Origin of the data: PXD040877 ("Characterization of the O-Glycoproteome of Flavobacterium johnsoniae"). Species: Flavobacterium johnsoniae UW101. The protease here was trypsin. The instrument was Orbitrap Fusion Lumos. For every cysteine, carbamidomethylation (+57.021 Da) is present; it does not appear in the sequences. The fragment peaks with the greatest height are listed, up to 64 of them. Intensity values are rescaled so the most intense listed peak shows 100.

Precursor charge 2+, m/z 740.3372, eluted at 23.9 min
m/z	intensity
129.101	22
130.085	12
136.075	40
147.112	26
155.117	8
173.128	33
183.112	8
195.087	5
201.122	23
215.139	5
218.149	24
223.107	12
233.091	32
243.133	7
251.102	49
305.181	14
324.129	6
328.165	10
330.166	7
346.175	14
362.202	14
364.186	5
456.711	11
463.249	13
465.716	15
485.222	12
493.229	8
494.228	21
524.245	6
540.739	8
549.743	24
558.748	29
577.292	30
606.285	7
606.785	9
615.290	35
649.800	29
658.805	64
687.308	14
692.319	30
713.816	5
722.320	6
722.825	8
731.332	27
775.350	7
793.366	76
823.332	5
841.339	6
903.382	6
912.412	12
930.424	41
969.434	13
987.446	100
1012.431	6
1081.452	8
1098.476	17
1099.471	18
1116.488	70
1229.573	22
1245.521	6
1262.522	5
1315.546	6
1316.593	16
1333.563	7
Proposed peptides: unidentified
Precursor neutral mass: 1478.660 Da